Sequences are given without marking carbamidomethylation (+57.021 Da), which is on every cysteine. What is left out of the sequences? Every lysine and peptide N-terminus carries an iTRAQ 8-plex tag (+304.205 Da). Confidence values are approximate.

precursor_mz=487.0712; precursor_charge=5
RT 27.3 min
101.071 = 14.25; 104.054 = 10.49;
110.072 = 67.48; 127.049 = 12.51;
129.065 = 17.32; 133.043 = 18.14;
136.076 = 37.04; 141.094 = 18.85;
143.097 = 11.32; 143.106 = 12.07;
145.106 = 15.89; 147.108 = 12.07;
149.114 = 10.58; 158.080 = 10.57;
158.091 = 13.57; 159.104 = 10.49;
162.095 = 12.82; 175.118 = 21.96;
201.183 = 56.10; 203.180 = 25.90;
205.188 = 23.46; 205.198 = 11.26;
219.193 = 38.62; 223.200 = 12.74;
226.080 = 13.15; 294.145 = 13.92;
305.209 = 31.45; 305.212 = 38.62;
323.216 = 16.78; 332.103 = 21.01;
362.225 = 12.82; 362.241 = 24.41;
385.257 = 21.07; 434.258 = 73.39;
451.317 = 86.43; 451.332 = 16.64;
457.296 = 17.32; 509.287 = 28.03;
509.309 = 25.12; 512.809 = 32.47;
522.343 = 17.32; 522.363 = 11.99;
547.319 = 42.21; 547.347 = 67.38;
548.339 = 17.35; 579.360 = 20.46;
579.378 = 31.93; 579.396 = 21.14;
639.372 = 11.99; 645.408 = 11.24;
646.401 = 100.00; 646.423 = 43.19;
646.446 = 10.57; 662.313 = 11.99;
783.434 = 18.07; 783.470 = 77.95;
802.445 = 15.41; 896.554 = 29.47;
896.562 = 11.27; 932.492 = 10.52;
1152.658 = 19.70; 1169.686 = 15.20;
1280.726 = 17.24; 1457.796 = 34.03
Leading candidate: EIVHLQAGQCGNQIGAK
Match probability: 0.50
Lower-ranked matches: EIVHIQAGQCGNQIGAK [0.50]
Observed mass: 2430.320 Da
Matched peaks for the leading candidate: 101.071 = immonium Q | 110.072 = immonium H | 133.043 = immonium C(cam) | 305.212 = whole tag | 332.103 = int. CGN | 434.258 = b1 | 451.317 = y1 | 512.809 = b6^2+ | 522.363 = y2 | 547.347 = b2 | 579.378 = y3 | 646.401 = b3 | 783.470 = b4 | 896.554 = b5 | 1152.658 = b8 | 1280.726 = b9

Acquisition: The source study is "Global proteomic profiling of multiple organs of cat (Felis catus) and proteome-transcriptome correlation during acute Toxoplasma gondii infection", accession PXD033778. The sample material stems from Felis catus. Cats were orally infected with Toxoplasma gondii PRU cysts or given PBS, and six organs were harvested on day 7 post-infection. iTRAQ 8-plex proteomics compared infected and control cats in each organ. Sample details: time: 7 days post-infection. The proteins were cleaved with trypsin. Data acquired on TripleTOF 5600.